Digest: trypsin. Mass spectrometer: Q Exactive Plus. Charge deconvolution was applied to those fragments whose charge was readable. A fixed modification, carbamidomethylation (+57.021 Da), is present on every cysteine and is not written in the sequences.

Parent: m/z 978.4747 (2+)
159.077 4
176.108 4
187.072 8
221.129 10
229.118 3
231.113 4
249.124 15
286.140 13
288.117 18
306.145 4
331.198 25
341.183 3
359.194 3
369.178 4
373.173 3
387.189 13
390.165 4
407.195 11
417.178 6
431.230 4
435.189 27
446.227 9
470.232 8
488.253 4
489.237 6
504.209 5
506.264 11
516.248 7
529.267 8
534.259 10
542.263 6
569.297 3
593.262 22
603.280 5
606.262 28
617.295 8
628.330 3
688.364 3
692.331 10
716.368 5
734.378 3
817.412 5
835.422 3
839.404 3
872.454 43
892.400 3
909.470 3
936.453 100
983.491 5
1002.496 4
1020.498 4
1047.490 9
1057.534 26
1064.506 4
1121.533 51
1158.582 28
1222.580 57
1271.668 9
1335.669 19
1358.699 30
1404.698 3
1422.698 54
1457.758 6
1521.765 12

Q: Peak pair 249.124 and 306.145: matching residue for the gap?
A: A difference of 57.021 is observed; it matches glycine (G), residue mass 57.021.

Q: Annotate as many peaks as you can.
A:
331.198 y3 +PSK
446.227 y4 +D
593.262 y5 +M(ox)
692.331 y6 +V
839.404 y7 +F
936.453 y8 +P
1064.506 y9 +Q
1121.533 y10 +G
1222.580 y11 +T
1335.669 y12 +L
1422.698 y13 +S
1521.765 y14 +V
249.124 b2 +FT
306.145 b3 +G
435.189 b4 +E
534.259 b5 +V
734.378 b7 +SL
835.422 b8 +T
1020.498 b10 +GQ
529.267 y5-CH4SO
628.330 y6-CH4SO
872.454 y8-CH4SO
1047.490 y9-NH3
1057.534 y10-CH4SO
1158.582 y11-CH4SO
1271.668 y12-CH4SO
1358.699 y13-CH4SO
1404.698 y13-H2O
231.113 b2-H2O
417.178 b4-H2O
516.248 b5-H2O
603.280 b6-H2O
716.368 b7-H2O
817.412 b8-H2O
1002.496 b10-H2O
221.129 a2
407.195 a4
506.264 a5
159.077 internal TG
187.072 internal GE
229.118 internal EV
286.140 internal GEV
359.194 internal SLTG
373.173 internal GEVS
387.189 internal TGEV
606.262 internal PFVM(ox)D

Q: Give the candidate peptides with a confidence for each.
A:
- FTGEVSLTGQPFVM(ox)DPSK: 99%

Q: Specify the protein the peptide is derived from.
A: Elongation factor Ts (tsf, A0ABD0BS32), residues 223 to 240.